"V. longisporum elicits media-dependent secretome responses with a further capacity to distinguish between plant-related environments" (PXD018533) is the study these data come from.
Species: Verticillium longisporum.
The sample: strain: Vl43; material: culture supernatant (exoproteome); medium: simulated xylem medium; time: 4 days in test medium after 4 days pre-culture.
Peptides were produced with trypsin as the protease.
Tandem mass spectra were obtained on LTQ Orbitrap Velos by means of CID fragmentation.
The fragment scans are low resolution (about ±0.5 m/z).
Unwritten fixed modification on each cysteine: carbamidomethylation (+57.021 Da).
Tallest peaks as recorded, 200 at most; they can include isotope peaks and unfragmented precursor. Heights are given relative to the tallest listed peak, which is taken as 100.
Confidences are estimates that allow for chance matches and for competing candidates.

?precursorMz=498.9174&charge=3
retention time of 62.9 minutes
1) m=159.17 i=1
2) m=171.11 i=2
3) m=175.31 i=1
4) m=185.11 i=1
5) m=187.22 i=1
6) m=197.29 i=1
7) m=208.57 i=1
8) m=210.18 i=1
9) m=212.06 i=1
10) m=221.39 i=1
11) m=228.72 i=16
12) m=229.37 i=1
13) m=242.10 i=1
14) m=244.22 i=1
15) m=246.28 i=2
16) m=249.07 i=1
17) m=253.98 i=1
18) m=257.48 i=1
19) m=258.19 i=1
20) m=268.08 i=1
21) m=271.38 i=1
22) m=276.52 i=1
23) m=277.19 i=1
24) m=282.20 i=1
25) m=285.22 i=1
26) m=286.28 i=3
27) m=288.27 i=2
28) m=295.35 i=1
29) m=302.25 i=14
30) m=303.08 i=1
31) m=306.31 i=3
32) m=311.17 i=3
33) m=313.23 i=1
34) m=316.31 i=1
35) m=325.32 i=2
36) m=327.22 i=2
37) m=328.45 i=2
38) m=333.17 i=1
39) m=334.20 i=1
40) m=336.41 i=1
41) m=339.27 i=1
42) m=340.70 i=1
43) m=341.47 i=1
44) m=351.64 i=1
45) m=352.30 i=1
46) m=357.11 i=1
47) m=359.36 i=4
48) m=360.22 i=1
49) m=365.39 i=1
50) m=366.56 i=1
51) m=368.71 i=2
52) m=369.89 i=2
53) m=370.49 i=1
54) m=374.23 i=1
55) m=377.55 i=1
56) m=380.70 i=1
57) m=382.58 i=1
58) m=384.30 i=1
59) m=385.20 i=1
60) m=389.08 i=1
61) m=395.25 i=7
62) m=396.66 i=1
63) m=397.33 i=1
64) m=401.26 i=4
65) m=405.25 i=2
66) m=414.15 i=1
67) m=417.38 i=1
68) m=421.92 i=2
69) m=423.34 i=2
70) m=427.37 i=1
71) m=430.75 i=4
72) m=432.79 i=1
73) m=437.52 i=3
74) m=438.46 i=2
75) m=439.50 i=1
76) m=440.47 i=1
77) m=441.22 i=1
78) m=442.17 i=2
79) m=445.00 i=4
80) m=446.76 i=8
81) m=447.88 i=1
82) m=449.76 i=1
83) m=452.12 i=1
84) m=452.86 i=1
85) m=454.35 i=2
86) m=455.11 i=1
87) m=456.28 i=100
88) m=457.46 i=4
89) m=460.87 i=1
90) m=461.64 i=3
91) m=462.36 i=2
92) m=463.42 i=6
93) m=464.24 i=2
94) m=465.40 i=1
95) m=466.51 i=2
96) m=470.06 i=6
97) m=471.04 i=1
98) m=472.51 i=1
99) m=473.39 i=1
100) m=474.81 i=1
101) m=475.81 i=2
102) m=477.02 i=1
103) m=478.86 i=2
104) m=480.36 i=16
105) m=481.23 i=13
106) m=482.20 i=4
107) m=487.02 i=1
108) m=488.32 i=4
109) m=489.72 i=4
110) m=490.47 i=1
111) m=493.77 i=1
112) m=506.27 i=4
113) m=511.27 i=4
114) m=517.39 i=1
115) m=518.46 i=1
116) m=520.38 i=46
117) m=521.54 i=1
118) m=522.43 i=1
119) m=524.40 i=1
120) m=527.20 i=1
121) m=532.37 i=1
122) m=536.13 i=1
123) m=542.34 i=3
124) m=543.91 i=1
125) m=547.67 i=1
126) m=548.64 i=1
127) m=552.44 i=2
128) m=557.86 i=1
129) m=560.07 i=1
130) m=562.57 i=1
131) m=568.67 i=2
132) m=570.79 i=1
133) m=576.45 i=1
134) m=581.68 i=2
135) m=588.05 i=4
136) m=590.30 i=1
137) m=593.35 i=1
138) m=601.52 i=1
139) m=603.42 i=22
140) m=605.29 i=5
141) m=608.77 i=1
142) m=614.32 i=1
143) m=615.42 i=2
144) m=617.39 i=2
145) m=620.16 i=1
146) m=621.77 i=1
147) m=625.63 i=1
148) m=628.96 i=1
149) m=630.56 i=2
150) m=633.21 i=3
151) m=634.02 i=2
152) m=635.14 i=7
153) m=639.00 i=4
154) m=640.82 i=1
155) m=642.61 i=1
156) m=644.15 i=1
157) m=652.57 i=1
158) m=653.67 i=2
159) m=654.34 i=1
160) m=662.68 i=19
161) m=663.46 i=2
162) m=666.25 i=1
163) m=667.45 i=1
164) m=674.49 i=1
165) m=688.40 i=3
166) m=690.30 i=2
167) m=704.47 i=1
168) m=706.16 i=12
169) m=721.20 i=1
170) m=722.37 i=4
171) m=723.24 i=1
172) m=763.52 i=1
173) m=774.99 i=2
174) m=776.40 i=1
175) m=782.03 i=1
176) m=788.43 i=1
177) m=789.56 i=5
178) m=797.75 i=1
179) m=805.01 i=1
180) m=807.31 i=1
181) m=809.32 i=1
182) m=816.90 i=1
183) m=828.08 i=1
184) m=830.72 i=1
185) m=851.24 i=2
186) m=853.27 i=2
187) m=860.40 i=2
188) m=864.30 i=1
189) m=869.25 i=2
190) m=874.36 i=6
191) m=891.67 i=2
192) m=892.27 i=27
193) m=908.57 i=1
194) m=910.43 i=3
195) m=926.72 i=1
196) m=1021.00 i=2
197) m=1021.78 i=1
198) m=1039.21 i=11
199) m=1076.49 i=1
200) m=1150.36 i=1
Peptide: GLDDSFAWFPIAR
Match confidence: 99%
Mods: none; Theoretical neutral mass: 1493.7303 Da; Precursor mass error: +0.0 ppm; Intensity explained: 56%; Bonds covered: 10 of 12; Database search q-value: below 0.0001; Measured neutral mass: 1493.730 Da
Marked peaks:
228.72  y4++
246.28  y2
286.28  b3
302.25  y5++
359.36  y3
360.22  y3 M+1
395.25  y6++
401.26  b4
430.75  y7++
446.76  b8++
456.28  y4
457.46  y4 M+1
488.32  b5
520.38  b9++
603.42  y5
605.29  y10++
635.14  b6
662.68  y11++
706.16  b7
789.56  y6
860.40  y7
874.36  b8-H2O
892.27  b8
1039.21  b9